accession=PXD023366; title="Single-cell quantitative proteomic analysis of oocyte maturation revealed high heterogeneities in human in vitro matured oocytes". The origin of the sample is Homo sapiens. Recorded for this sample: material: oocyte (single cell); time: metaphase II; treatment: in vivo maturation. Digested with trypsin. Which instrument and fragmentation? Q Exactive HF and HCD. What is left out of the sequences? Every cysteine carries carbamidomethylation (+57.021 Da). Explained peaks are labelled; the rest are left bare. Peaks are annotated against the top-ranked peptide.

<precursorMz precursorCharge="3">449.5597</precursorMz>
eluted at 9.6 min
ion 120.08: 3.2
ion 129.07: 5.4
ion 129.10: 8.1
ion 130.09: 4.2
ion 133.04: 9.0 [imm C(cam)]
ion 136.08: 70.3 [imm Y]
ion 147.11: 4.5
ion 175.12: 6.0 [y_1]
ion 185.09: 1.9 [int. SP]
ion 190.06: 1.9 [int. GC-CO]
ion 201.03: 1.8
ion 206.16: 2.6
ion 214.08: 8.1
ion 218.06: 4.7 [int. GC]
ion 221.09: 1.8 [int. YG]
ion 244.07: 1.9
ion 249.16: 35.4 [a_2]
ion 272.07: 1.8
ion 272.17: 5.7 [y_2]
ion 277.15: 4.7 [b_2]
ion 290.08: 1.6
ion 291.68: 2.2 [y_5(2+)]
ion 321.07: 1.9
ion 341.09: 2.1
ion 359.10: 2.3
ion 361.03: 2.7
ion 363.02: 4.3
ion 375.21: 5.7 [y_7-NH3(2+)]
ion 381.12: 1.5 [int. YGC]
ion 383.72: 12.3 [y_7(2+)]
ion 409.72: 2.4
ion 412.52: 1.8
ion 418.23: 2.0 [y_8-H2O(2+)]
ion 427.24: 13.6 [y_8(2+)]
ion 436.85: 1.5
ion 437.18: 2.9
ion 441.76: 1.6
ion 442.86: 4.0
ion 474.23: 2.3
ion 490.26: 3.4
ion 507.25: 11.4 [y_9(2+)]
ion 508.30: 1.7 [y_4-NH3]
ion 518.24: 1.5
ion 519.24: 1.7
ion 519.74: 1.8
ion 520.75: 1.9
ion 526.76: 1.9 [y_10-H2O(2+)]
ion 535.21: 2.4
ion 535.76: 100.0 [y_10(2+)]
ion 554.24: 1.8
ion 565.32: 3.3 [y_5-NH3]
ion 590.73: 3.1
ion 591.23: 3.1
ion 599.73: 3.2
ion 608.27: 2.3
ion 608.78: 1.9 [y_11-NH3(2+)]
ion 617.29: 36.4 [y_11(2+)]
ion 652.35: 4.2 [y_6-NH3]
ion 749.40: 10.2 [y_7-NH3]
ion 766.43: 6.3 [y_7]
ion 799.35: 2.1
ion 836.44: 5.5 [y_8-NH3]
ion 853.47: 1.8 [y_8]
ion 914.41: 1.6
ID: LYGCSPSGPRPR
Confidence: 0.99
Lower-ranked matches: none found
Modifications: only the fixed ones
Theoretical neutral mass: 1345.6561 Da
Mass error: +0.9 ppm
Matched intensity: 78%
Backbone bonds with an ion: 8 of 11
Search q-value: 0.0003
From protein: Astacin-like metalloendopeptidase (ASTL, Q6HA08)
Position in protein: 278-289
Taxon: Homo sapiens
Order not shown by the fragments: P6-S7, G8-R10